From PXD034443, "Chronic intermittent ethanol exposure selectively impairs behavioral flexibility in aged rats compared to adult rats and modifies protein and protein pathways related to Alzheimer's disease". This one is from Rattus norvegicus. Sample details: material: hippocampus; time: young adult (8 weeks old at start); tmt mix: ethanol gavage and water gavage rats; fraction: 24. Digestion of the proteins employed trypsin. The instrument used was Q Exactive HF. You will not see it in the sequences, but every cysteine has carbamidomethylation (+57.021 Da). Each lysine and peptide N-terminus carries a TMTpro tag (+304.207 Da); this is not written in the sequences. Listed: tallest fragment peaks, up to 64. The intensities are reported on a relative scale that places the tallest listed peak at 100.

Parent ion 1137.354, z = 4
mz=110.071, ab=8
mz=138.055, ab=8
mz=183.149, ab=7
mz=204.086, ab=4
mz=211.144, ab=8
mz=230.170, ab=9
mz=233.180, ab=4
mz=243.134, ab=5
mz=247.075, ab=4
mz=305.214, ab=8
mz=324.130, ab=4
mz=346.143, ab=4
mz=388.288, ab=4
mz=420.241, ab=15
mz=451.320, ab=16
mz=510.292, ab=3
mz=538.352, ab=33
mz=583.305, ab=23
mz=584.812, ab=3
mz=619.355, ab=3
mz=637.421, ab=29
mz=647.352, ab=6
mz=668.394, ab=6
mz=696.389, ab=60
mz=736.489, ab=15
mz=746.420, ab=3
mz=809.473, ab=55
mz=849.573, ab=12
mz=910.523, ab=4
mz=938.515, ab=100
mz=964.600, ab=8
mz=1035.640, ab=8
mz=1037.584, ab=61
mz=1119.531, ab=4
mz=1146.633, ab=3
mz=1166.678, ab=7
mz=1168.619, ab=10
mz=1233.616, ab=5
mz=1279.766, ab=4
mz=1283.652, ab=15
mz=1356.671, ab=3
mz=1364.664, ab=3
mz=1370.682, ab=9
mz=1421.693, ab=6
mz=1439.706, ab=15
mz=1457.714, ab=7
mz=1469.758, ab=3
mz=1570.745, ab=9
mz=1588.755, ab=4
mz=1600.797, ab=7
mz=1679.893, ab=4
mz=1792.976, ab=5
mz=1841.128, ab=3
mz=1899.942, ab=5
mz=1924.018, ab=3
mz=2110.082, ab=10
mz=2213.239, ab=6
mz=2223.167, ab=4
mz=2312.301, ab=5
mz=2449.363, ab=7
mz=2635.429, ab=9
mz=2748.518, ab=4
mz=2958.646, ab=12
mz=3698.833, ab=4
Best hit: DYIIEVMDSSMPLIGEHVEEDKQLMADLVVSK (very strong, 99%)
Elemental formula: C182[13C]21H332N40[15N]6O63S3; Bond coverage: 25 of 31; Organism: Rattus norvegicus; Measured neutral mass: 4545.387 Da
Interpreted peaks:
110.07: imm(H)
183.15: internal PL-CO
211.14: internal PL
243.13: internal IE
247.08: internal MD
305.21: whole tag
324.13: internal GEH
346.14: internal VMD
420.24: b1
451.32: y1
510.29: internal PLIGE
538.35: y2
583.31: b2
637.42: y3
647.35: internal PLIGEH
668.39: a3
696.39: b3
736.49: y4
809.47: b4
849.57: y5
910.52: a5
938.52: b5
964.60: y6
1035.64: y7
1037.58: b6
1166.68: y8
1168.62: b7
1279.77: y9
1283.65: b8
1370.68: b9
1439.71: b10-H2O
1457.71: b10
1570.75: b11-H2O
1588.76: b11
2213.24: y14
2312.30: y15
2449.36: y16
2635.43: y18
2748.52: y19
2958.65: y21